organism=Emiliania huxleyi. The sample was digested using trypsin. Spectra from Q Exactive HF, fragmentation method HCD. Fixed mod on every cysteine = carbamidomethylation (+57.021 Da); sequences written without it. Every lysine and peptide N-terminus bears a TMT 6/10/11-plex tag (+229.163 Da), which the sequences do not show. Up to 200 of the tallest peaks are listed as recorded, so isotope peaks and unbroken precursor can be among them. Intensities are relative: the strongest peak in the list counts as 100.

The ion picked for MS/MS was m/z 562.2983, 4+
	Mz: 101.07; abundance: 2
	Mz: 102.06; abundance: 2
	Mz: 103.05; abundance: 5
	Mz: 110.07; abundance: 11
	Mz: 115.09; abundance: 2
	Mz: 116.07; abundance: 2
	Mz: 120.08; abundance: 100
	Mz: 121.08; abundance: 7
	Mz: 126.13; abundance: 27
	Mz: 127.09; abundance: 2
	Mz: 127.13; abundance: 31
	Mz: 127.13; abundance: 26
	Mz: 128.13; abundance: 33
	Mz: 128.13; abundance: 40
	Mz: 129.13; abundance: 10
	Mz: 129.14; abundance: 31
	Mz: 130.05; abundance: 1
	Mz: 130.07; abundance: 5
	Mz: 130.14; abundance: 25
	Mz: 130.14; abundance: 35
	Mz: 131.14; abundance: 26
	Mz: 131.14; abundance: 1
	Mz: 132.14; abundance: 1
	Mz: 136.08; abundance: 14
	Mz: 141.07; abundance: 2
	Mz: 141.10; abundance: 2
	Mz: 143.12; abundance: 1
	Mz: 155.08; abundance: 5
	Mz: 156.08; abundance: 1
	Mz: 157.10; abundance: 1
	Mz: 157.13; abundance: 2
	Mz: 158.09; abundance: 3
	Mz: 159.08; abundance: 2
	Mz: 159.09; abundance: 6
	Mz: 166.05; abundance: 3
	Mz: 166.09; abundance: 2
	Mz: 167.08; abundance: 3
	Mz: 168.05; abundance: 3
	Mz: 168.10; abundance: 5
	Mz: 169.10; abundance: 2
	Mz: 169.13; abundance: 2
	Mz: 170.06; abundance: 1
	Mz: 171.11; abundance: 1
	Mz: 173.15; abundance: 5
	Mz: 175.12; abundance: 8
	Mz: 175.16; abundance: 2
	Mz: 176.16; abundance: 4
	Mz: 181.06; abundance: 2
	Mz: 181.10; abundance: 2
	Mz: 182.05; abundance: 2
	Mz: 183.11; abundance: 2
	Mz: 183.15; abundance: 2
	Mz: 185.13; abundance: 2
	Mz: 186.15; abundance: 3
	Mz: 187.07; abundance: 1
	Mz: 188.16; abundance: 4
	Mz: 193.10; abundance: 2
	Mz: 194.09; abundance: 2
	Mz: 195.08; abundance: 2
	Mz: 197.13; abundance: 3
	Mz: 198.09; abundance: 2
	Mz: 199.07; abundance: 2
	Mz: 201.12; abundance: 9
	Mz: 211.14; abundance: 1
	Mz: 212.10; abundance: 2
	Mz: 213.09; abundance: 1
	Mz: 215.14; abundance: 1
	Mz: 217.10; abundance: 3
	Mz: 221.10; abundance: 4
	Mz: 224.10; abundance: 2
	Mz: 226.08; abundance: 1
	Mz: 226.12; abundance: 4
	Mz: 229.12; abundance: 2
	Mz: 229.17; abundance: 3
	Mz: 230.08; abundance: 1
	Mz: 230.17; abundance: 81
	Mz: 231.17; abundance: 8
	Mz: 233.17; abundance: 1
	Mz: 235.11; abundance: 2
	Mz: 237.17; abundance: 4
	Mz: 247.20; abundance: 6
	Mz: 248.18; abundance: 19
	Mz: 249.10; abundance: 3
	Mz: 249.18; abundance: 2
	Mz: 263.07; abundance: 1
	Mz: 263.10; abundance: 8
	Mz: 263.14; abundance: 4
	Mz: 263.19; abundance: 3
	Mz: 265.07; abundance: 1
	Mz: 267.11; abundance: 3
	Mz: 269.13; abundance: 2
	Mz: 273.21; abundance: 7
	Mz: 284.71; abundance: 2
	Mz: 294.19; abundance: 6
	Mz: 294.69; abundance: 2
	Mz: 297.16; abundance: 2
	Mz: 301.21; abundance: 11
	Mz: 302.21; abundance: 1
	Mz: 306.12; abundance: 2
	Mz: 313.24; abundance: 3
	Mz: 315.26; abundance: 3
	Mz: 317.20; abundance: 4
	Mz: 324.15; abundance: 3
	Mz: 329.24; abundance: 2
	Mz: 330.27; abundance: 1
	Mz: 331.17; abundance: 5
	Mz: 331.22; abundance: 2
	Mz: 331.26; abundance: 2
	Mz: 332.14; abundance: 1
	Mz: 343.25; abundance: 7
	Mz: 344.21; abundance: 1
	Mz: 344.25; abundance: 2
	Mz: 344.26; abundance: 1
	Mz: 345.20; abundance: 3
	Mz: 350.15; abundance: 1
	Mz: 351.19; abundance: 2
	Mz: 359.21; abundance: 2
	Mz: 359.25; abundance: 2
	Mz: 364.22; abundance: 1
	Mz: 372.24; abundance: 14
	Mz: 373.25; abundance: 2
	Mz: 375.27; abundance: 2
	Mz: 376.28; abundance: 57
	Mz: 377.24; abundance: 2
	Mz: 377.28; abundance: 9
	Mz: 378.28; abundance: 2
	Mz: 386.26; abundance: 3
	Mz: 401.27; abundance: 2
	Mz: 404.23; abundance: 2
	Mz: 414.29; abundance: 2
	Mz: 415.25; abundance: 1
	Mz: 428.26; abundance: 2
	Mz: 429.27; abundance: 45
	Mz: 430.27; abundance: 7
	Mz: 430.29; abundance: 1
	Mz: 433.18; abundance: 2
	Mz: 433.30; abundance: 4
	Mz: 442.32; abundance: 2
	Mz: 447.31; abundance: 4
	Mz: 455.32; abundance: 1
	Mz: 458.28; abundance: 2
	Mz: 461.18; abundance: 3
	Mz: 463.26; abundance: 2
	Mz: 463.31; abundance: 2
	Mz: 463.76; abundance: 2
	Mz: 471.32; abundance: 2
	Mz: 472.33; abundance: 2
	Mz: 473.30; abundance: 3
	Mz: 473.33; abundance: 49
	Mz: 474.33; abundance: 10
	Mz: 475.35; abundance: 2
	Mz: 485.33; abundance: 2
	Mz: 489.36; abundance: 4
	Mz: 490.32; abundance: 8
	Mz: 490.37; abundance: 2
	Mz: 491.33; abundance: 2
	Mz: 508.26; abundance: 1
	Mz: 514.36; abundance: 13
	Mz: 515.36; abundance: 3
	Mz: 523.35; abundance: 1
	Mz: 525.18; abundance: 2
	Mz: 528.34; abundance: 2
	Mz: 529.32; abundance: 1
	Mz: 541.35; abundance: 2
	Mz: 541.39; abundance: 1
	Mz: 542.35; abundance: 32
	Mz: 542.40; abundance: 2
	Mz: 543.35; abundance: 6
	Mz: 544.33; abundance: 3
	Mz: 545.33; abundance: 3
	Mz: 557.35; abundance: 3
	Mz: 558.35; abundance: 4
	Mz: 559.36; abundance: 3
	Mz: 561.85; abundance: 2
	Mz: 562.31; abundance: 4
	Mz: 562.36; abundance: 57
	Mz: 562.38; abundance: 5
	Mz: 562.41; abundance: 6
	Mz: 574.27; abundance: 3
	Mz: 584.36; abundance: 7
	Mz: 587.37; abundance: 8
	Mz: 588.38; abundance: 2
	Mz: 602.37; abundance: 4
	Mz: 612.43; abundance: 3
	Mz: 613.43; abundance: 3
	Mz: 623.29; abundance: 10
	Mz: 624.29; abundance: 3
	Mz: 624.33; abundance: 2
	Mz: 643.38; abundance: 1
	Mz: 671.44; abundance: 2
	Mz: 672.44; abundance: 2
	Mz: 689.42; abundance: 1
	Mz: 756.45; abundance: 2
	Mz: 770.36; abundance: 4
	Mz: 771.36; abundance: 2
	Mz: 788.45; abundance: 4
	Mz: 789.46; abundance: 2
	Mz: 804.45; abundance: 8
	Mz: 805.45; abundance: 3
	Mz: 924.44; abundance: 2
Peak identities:
- 376.28: y1
- 473.33: y2
- 237.17: y2++
- 602.37: y3
- 788.45: y4
- 463.26: y5++
- 301.21: b1
- 372.24: b2
- 429.27: b3
- 542.35: b4
- 689.42: b5
- 804.45: b6
- 359.25: y1-NH3
- 455.32: y2-H2O
- 584.36: y3-H2O
- 273.21: a1
- 344.25: a2
- 401.27: a3
- 514.36: a4
- 143.12: int. GL-CO
- 171.11: int. GL
- 201.12: int. DI-CO
- 229.12: int. DI
- 235.11: int. FD-CO
- 249.10: int. EH-H2O
- 263.10: int. FD
- 267.11: int. EH
- 324.15: int. HW
- 101.07: imm. Q
- 102.06: imm. E
- 110.07: imm. H
- 120.08: imm. F
- 159.09: imm. W
- 230.17: cleaved tag
- 126.13: tag reporter
- 127.13: tag reporter
- 127.13: tag reporter
- 128.13: tag reporter
- 128.13: tag reporter
- 129.13: tag reporter
- 129.14: tag reporter
- 130.14: tag reporter
- 130.14: tag reporter
- 131.14: tag reporter
- 131.14: tag reporter
- 121.08: imm. F 13C
- 132.14: tag reporter 13C
- 231.17: cleaved tag 13C
- 302.21: b1 13C
- 373.25: b2 13C
- 377.28: y1 13C
- 378.28: y1 13C2
- 430.27: b3 13C
- 463.76: y5++ 13C
- 474.33: y2 13C
- 515.36: a4 13C
- 543.35: b4 13C
- 789.46: y4 13C
- 805.45: b6 13C
First choice: AAGLFDIQM[Oxidation]EHWEPK
Confidence: 99%
Calculated mass: 2245.1607 Da; Precursor error: +1.5 ppm; Cleavages seen: 11 of 14; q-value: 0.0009; Measured neutral mass: 2245.164 Da